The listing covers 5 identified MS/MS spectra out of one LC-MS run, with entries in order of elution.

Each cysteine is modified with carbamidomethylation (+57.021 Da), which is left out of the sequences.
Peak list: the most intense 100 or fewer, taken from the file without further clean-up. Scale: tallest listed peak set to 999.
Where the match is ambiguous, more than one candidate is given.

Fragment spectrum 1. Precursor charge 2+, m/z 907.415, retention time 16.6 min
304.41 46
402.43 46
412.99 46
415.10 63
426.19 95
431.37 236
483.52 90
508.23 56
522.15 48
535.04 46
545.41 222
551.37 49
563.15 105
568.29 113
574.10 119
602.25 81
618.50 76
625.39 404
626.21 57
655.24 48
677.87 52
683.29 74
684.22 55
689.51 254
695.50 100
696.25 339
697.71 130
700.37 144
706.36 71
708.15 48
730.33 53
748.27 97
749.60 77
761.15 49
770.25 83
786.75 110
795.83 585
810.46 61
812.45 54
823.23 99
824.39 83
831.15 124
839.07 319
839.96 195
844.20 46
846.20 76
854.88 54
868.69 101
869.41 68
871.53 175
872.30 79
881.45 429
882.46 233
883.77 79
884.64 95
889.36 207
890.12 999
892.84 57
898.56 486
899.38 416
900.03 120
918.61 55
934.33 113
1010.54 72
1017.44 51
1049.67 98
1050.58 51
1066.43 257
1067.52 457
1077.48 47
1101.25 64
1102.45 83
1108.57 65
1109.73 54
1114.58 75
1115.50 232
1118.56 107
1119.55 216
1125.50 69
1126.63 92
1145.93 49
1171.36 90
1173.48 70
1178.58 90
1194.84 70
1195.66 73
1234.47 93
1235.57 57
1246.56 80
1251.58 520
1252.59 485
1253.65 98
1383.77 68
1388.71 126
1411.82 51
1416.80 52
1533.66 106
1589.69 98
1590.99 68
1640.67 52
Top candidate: HSGSGHGQGQGQAGHQQR
Confidence: secure, 99%
Calculated monoisotopic mass: 1812.8113 Da; Share of listed intensity explained: 41%; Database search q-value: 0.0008; Protein match: Filaggrin family member 2 (Flg2, A0AAA9WWH7); Neutral mass: 1812.815 Da
Identified fragments: [(426.19, "b5"), (431.37, "y3"), (545.41, "b6-H2O"), (551.37, "y4-NH3"), (563.15, "b6"), (568.29, "y4"), (602.25, "b7-H2O"), (625.39, "y5"), (626.21, "y5 isotope"), (696.25, "y6"), (730.33, "b8-H2O"), (748.27, "b8"), (795.83, "y16++"), (839.07, "y17++"), (881.45, "y8"), (882.46, "y8 isotope"), (898.56, "precursor-H2O++"), (1066.43, "y10"), (1118.56, "b12"), (1246.56, "b14"), (1251.58, "y12"), (1252.59, "y12 isotope"), (1383.77, "b15"), (1388.71, "y13"), (1589.69, "y16")]

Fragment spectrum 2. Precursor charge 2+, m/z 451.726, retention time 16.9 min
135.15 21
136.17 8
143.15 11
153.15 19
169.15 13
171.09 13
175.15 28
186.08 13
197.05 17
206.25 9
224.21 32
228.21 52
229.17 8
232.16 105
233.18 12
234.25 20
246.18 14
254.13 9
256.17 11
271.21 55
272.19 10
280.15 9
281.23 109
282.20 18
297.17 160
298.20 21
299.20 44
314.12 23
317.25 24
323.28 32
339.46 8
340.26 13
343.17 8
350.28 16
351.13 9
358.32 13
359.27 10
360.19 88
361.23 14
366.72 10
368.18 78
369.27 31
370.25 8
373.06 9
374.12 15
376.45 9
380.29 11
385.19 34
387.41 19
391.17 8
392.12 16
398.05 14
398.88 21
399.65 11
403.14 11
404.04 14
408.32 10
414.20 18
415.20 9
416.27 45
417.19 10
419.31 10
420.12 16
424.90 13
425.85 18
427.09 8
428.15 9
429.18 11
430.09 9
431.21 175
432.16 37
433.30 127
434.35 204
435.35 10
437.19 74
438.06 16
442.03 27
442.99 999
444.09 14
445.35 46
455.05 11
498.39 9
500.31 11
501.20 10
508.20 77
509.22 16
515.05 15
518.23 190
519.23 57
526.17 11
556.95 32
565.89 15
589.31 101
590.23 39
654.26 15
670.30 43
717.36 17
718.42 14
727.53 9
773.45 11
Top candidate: QGQASAQGR
Confidence: secure, 99%
Calculated monoisotopic mass: 901.4366 Da; Share of listed intensity explained: 53%; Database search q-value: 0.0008; Neutral mass: 901.437 Da
Identified fragments: [(175.15, "y1"), (232.16, "y2"), (297.17, "b3-NH3"), (314.12, "b3"), (360.19, "y3"), (361.23, "y3 isotope"), (368.18, "b4-NH3"), (385.19, "b4"), (431.21, "y4"), (432.16, "y4 isotope"), (442.99, "precursor-H2O++"), (518.23, "y5"), (519.23, "y5 isotope"), (589.31, "y6"), (590.23, "y6 isotope")]

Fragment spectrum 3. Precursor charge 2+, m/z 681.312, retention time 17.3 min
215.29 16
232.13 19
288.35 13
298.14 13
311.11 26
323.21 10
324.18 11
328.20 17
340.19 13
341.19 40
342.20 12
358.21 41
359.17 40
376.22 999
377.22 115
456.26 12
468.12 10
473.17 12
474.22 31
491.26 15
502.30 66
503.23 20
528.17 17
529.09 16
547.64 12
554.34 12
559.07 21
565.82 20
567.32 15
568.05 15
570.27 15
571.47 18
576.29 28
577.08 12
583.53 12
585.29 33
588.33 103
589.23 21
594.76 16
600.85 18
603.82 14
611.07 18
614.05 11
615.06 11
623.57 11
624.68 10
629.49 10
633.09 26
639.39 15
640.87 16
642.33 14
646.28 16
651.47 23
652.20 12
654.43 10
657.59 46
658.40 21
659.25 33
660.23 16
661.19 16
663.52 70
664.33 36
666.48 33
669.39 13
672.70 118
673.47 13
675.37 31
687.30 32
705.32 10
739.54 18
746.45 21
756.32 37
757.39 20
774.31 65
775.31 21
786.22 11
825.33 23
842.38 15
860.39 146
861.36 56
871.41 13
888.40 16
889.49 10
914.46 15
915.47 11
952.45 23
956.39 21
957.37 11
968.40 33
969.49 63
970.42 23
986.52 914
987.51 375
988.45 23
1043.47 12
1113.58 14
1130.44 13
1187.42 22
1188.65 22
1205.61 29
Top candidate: SGSGGRGQSPDGSGR
Confidence: secure, 99%
Calculated monoisotopic mass: 1360.6080 Da; Share of listed intensity explained: 67%; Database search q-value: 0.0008; Neutral mass: 1360.609 Da
Identified fragments: [(358.21, "y4-H2O"), (376.22, "y4"), (377.22, "y4 isotope"), (502.30, "b6"), (503.23, "b6 isotope"), (588.33, "y6"), (589.23, "y6 isotope"), (675.37, "y7"), (687.30, "b8"), (746.45, "a9"), (756.32, "b9-H2O"), (774.31, "b9"), (775.31, "b9 isotope"), (860.39, "y9"), (861.36, "y9 isotope"), (968.40, "b11-H2O"), (969.49, "b11-NH3"), (970.42, "b11-NH3 isotope"), (986.52, "b11"), (987.51, "b11 isotope"), (1187.42, "b14")]

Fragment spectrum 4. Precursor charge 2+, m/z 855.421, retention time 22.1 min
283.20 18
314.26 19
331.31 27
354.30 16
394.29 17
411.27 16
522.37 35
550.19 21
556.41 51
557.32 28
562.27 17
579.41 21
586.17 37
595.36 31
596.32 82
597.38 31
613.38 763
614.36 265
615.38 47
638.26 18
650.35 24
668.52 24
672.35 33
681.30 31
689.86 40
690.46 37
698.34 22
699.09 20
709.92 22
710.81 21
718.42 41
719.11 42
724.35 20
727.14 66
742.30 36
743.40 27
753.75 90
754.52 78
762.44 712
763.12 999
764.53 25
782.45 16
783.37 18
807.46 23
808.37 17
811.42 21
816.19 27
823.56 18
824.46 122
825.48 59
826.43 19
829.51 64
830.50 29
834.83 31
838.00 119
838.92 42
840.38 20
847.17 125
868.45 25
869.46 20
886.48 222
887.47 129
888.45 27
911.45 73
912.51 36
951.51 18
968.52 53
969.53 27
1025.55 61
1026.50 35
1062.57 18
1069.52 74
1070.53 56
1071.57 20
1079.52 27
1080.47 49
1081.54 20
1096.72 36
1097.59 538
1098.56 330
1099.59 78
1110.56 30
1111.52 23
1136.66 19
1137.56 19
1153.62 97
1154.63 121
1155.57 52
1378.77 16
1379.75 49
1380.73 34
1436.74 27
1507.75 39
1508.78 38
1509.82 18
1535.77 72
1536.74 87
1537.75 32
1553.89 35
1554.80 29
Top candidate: GEAGPQGARGSEGPQGVR
Confidence: secure, 99%
Calculated monoisotopic mass: 1708.8241 Da; Share of listed intensity explained: 60%; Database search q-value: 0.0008; Protein match: Collagen alpha-1(I) chain (Col1a1, P11087); Neutral mass: 1708.827 Da
Identified fragments: [(331.31, "y3"), (556.41, "y5"), (579.41, "b7-H2O"), (595.36, "y6-H2O"), (596.32, "y6-NH3"), (613.38, "y6"), (614.36, "y6 isotope"), (650.35, "b8-H2O"), (742.30, "y7"), (762.44, "y16++"), (807.46, "b9-NH3"), (811.42, "y8-H2O"), (824.46, "b9"), (825.48, "b9 isotope"), (829.51, "y8"), (830.50, "y8 isotope"), (847.17, "precursor-NH3++"), (868.45, "y9-H2O"), (886.48, "y9"), (887.47, "y9 isotope"), (951.51, "b11-NH3"), (968.52, "b11"), (969.53, "b11 isotope"), (1025.55, "y10-NH3"), (1026.50, "y10-NH3 isotope"), (1069.52, "a12"), (1079.52, "b12-H2O"), (1080.47, "b12-NH3"), (1081.54, "b12-NH3 isotope"), (1097.59, "b12"), (1098.56, "b12 isotope"), (1153.62, "y12-NH3"), (1154.63, "b13"), (1155.57, "b13 isotope"), (1379.75, "b15"), (1380.73, "b15 isotope"), (1436.74, "b16"), (1507.75, "a17"), (1535.77, "b17")]

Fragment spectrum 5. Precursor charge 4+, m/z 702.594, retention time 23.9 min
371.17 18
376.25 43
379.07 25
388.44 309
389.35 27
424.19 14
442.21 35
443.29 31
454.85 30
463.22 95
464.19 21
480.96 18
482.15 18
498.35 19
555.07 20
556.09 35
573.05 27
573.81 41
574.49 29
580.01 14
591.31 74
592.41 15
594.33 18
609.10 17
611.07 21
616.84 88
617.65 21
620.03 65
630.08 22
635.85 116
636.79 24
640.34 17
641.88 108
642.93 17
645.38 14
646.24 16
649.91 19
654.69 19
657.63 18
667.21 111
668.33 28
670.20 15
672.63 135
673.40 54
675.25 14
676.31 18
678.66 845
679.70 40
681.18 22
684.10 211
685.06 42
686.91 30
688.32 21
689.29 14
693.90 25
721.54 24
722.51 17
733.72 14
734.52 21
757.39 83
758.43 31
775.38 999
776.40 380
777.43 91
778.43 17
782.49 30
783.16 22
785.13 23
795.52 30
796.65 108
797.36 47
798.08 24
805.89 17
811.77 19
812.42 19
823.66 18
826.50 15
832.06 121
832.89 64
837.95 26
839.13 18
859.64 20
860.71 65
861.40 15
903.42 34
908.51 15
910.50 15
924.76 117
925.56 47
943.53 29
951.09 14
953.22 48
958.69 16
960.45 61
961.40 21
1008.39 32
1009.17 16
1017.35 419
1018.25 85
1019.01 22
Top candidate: GRPQGPSLDSSRQPQAGQGQPSQSGSGR
Confidence: secure, 99%
Calculated monoisotopic mass: 2806.3455 Da; Share of listed intensity explained: 63%; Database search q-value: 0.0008; Protein match: Filaggrin family member 2 (Flg2, A0AAA9WWH7); Neutral mass: 2806.347 Da
Identified fragments: [(376.25, "y4"), (388.44, "y8++"), (463.22, "y5"), (464.19, "y5 isotope"), (591.31, "y6"), (592.41, "y6 isotope"), (616.84, "b18+++"), (635.85, "b19+++"), (678.66, "b20+++"), (684.10, "b13++"), (757.39, "y8-H2O"), (775.38, "y8"), (776.40, "y8 isotope"), (796.65, "b15++"), (832.06, "b16++"), (903.42, "y9"), (924.76, "b18++"), (960.45, "y10"), (961.40, "y10 isotope"), (1017.35, "b20++")]

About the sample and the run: Organism: Mus musculus. The sample: treatment: pulsed SILAC heavy lysine diet. The digest was prepared with trypsin. Fragmentation mode: CID. Fragment masses are of low resolution, good to about 0.5 m/z.